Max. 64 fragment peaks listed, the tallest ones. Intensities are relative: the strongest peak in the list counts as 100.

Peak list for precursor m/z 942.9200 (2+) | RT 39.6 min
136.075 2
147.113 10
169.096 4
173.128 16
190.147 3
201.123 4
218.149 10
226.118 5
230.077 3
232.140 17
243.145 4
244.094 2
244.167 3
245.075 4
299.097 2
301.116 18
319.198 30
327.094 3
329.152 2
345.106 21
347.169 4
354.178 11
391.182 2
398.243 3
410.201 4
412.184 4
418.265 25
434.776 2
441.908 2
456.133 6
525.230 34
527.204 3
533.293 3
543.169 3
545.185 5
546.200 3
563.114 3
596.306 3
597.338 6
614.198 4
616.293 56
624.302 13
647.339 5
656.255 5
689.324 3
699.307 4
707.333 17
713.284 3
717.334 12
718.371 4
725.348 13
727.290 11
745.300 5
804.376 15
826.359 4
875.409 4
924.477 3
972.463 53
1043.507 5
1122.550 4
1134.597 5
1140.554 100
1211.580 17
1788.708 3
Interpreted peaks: 147.113 -> y1 +K; 391.182 -> y3 +ED; 616.293 -> y5 +PQ; 717.334 -> y6 +T; 804.376 -> y7 +S; 875.409 -> y8 +A; 972.463 -> y9 +P; 1043.507 -> y10 +A; 1140.554 -> y11 +P; 1211.580 -> y12 +A; 201.123 -> b2 +SL; 745.300 -> b8; 1122.550 -> y11-H2O; 412.184 -> b5-H2O; 527.204 -> b6-H2O; 656.255 -> b7-H2O; 727.290 -> b8-H2O; 173.128 -> a2; 169.096 -> internal AP; 226.118 -> internal PQ; 230.077 -> internal N(+0.98)GG; 245.075 -> internal DE; 345.106 -> internal N(+0.98)GGD
Candidates: {"SLN(+0.98)GGDEAPAPASTPQEDK": 0.99}
PTMs: deamidation on N3; Molecular formula: C77H121N21O34; Precursor error: -6.9 ppm; Explained intensity: 55%; Backbone bonds with an ion: 11 of 18; Protein match: Differentially expressed in FDCP 6 homolog (DEF6, Q9H4E7)

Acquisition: Sample origin: Homo sapiens. Recorded for this sample: material: erythroid cells differentiated from umbilical cord blood; fraction: SCX fraction 1; method: label-free, Q Exactive. Proteolysis was carried out with trypsin. Method used for fragmentation: HCD.